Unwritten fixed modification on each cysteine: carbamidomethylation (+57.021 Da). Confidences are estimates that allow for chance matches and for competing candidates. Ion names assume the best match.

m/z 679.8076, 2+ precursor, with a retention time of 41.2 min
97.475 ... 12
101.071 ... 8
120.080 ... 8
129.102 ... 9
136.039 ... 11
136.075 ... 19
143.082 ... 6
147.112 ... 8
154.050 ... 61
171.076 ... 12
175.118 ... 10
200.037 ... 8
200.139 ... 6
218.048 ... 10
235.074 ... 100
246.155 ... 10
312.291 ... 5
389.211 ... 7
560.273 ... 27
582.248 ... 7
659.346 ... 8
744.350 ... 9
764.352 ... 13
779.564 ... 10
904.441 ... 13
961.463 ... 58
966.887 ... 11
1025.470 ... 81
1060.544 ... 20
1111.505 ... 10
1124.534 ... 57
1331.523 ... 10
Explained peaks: 147.112: y1 +K; 389.211: y5; 764.352: y8 +DIM(ox); 1025.470: y11 +GGF; 1124.534: y12 +V; 235.074: b2 +SM(ox); 129.102: y1-H2O; 961.463: y11-CH4SO; 1060.544: y12-CH4SO; 171.076: b2-CH4SO; 120.080: imm(F)
Possible peptides:
- SM(ox)VGGFDIM(ox)GAGGK (high, 90%)
Formula: C56H91N15O20S2
Matched intensity: 58%
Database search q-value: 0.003
Measured neutral mass: 1357.601 Da

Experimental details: The sample is from Paramecium tetraurelia. The study asks how the Paramecium PiggyMac (Pgm) domesticated transposase and its PgmL partners are targeted during programmed DNA elimination. Proximity labelling proteomes of Pgm and PgmL4a revealed condensin I subunits, and immunoprecipitations of a developmental condensin tested its physical links to the cleavage machinery. Protease: trypsin. Source instrument: timsTOF Pro 2.